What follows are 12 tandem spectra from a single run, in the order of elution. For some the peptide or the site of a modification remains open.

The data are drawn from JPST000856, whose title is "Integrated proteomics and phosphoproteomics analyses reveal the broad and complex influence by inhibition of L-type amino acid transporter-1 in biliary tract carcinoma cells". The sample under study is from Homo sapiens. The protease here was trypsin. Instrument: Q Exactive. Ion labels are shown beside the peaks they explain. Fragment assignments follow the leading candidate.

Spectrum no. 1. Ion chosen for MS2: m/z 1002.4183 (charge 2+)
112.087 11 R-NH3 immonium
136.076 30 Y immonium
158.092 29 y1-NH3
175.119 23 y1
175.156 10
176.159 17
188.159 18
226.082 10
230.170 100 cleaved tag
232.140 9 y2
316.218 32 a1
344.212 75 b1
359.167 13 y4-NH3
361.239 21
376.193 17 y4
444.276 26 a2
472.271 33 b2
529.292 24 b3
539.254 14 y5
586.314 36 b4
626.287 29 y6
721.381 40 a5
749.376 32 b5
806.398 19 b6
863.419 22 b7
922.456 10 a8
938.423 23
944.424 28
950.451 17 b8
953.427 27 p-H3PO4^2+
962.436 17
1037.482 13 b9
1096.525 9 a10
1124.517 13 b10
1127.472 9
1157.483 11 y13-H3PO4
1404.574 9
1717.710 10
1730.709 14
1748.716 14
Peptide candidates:
  [TMT6plex]-NQGGYGGSSSSS[Phospho]SYGSGR	60%
  [TMT6plex]-NQGGYGGSSSS[Phospho]SSYGSGR	20%
  [TMT6plex]-NQGGYGGSSS[Phospho]SSSYGSGR	10%
Too few site-determining ions to place the modification firmly.

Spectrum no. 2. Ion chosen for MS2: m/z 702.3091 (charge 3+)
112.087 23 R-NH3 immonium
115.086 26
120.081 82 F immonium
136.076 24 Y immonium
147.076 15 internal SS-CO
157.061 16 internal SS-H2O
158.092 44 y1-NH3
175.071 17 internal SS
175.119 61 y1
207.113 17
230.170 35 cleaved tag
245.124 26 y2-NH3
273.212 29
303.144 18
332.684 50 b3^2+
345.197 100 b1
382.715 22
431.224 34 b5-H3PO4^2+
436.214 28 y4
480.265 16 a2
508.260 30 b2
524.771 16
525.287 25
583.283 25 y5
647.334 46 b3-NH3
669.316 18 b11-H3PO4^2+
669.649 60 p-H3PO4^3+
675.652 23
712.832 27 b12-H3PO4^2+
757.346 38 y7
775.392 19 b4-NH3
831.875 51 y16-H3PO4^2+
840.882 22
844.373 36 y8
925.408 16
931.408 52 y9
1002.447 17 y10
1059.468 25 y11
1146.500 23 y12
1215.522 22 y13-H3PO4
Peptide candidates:
  [TMT6plex]-DYRQS[Phospho]SGASSSSFSSSR	98%

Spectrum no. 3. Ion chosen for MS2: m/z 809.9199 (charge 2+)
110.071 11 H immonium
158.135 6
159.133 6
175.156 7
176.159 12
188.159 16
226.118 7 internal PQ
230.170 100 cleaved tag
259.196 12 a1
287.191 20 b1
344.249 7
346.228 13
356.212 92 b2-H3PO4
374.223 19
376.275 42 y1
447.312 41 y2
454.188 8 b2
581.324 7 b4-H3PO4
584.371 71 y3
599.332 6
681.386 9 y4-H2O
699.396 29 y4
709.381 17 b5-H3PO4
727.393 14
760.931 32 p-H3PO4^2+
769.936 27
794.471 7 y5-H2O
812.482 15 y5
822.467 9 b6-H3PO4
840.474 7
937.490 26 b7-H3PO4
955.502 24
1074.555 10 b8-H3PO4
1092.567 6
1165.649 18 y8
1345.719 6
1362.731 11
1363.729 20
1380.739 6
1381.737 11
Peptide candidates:
  [TMT6plex]-GS[Phospho]PQQIDHAK[TMT6plex]	99%

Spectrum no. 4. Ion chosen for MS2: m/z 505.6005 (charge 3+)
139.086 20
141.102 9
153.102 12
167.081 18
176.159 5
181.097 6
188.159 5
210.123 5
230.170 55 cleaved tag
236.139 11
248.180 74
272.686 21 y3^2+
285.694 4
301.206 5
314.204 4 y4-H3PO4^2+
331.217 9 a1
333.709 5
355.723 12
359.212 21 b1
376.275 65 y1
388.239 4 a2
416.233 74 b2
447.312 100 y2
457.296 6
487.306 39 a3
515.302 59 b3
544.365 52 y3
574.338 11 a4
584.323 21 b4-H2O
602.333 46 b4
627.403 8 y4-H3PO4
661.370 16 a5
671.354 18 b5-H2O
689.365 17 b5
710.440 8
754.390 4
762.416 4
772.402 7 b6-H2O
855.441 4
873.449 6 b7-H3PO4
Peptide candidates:
  [TMT6plex]-EGVSSTT[Phospho]PAK[TMT6plex]	90%
  [TMT6plex]-EGVSST[Phospho]TPAK[TMT6plex]	5%
Too few site-determining ions to place the modification firmly.

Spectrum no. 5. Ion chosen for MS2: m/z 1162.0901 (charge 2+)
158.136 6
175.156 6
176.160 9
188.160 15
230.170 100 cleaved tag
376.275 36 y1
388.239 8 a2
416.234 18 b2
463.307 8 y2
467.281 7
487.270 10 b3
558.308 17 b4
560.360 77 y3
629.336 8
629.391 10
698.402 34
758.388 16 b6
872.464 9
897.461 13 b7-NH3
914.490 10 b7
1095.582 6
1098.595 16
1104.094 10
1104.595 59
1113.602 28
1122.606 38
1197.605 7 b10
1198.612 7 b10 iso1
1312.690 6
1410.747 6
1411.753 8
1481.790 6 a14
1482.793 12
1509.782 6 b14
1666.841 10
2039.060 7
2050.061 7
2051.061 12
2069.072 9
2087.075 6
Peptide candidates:
  [TMT6plex]-GEAAAERPGEAAVASS[Phospho]PSK[TMT6plex]	90%
  [TMT6plex]-GEAAAERPGEAAVAS[Phospho]SPSK[TMT6plex]	10%
Too few site-determining ions to place the modification firmly.

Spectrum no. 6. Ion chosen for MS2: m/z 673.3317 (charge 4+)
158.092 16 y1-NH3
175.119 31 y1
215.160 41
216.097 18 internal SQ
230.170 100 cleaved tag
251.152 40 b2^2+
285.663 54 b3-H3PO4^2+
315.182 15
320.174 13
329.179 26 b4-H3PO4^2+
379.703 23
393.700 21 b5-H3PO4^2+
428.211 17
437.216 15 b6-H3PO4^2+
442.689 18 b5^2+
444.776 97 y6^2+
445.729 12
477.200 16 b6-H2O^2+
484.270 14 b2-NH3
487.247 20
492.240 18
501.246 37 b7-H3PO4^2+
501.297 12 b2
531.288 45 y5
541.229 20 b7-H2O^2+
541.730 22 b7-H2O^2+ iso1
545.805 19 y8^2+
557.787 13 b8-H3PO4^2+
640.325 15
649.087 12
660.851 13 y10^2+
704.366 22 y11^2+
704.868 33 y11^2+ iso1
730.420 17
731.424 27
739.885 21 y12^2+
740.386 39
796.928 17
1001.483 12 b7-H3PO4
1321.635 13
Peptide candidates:
  [TMT6plex]-RDS[Phospho]SESQLASTESDK[TMT6plex]PTTGR	90%
  [TMT6plex]-RDSS[Phospho]ESQLASTESDK[TMT6plex]PTTGR	10%
Too few site-determining ions to place the modification firmly.

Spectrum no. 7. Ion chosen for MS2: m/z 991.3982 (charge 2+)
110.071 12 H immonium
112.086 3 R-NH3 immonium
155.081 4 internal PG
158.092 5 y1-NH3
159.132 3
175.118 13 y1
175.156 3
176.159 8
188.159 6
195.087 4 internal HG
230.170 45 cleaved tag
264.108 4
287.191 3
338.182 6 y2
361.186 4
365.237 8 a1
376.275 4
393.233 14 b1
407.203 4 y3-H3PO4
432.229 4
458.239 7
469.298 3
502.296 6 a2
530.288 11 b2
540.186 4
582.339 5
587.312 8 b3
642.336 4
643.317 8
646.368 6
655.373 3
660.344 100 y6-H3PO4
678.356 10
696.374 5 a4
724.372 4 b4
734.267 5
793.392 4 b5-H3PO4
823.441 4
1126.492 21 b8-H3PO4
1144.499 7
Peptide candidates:
  [TMT6plex]-YHGHS[Phospho]MSDPGVS[Phospho]YR	70%
  [TMT6plex]-YHGHSMS[Phospho]DPGVS[Phospho]YR	25%
Too few site-determining ions to place the modification firmly.

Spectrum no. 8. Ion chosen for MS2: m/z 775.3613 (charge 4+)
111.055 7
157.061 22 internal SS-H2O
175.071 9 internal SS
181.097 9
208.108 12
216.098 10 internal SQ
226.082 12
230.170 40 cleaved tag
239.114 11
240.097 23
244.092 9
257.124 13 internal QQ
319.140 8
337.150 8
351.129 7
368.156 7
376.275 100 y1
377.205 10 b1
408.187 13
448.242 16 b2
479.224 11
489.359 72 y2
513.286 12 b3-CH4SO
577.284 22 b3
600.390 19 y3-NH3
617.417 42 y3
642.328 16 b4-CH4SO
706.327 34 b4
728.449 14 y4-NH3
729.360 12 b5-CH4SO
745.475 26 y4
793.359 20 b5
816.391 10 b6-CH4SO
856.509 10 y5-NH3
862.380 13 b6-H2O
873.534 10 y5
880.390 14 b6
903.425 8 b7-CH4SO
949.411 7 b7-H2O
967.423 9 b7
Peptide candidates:
  [TMT6plex]-M[Oxidation]AEESSSSSSSSS[Phospho]PTAATSQQQQLK[TMT6plex]	35%
  [TMT6plex]-M[Oxidation]AEESSSSS[Phospho]SSSSPTAATSQQQQLK[TMT6plex]	10%
  [TMT6plex]-M[Oxidation]AEESSSS[Phospho]SSSSSPTAATSQQQQLK[TMT6plex]	10%
  [TMT6plex]-M[Oxidation]AEESSSSSSSS[Phospho]SPTAATSQQQQLK[TMT6plex]	5%
Too few site-determining ions to place the modification firmly.

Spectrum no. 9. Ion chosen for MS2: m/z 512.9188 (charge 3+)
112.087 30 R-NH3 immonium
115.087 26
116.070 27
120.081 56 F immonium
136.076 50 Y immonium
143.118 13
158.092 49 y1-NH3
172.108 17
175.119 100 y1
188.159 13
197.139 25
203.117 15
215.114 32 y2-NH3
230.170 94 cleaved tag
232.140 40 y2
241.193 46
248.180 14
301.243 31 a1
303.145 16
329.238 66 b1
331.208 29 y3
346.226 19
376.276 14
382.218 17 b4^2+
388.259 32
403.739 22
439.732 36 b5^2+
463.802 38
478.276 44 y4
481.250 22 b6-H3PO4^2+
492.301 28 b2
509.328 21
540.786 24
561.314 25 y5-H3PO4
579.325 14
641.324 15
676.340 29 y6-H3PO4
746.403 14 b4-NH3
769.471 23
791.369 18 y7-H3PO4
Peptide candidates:
  [TMT6plex]-VYRDDT[Phospho]FVGR	99%

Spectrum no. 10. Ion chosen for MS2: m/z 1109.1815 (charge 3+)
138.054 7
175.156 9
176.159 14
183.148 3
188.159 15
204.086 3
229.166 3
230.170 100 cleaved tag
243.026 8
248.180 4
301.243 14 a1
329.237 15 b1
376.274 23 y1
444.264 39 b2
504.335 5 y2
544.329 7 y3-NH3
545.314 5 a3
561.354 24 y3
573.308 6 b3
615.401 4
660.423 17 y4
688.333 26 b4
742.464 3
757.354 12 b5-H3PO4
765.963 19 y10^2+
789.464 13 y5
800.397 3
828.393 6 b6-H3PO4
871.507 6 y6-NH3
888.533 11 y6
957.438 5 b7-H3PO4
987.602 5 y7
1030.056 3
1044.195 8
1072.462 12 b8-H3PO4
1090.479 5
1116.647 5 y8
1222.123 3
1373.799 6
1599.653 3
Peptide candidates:
  [TMT6plex]-VDEDS[Phospho]AEDTQS[Phospho]NDGK[TMT6plex]EVVEVGQK[TMT6plex]	55%
  [TMT6plex]-VDEDS[Phospho]AEDT[Phospho]QSNDGK[TMT6plex]EVVEVGQK[TMT6plex]	40%
Too few site-determining ions to place the modification firmly.

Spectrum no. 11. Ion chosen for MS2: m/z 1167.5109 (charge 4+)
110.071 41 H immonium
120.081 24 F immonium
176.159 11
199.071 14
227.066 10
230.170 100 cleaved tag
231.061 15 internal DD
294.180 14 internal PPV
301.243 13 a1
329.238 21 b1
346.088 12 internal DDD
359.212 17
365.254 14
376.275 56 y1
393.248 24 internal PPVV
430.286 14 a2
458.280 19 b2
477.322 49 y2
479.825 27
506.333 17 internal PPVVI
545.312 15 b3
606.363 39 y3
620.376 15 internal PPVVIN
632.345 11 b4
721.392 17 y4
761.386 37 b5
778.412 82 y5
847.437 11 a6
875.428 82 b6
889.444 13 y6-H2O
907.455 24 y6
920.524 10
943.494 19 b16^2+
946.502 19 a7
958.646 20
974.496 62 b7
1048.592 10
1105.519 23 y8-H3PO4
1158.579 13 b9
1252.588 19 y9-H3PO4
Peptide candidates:
  [TMT6plex]-VESSENVPSPTHPPVVINAADDDEDDDDQFS[Phospho]EEGDETK[TMT6plex]	90%

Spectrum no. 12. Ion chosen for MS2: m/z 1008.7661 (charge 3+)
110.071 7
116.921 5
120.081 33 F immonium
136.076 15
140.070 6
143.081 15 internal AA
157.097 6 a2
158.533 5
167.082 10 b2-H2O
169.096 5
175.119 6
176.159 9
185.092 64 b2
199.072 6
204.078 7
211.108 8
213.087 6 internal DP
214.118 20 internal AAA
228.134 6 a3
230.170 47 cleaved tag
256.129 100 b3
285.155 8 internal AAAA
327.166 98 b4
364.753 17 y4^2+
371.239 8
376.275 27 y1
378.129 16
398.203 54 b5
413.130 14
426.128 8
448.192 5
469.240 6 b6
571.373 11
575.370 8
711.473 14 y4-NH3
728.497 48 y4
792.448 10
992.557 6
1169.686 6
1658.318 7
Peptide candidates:
  [Acetyl]-AAAAAAAGDS[Phospho]DSWDADAFS[Phospho]VEDPVRK[TMT6plex]	35%
  [Acetyl]-AAAAAAAGDSDS[Phospho]WDADAFS[Phospho]VEDPVRK[TMT6plex]	30%
  [Acetyl]-AAAAAAAGDS[Phospho]DS[Phospho]WDADAFSVEDPVRK[TMT6plex]	25%
Too few site-determining ions to place the modification firmly.